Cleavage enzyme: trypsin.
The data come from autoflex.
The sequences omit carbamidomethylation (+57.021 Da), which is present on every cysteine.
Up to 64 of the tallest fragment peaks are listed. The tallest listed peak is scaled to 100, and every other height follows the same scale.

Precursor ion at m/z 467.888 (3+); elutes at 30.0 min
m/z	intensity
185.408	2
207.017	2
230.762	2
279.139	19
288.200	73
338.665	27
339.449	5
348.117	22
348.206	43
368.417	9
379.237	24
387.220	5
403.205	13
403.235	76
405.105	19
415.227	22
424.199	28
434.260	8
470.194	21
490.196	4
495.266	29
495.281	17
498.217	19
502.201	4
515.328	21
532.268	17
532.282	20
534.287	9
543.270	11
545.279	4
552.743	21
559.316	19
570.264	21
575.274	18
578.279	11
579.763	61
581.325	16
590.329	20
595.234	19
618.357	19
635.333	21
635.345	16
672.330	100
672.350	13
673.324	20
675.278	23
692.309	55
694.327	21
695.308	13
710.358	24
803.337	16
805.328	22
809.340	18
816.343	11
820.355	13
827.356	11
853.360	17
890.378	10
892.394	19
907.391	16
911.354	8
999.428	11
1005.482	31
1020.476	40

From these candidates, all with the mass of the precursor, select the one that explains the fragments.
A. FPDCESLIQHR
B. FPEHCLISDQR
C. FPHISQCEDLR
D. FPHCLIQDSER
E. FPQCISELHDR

The answer is C.

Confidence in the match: secure
Interpreted peaks:
- y3, 403.235
- y2, 288.200
- y5, 692.309
- y8, 1020.476
- b4, 495.266
- b6, 710.358
- y5-NH3, 675.278
- y9-H2O++, 570.264
- CED internal, 405.105
- y4, 532.268
- b7-NH3, 853.360
- y6-NH3, 803.337
- y7, 907.391
- y6, 820.355
- b8, 999.428
- y7-NH3, 890.378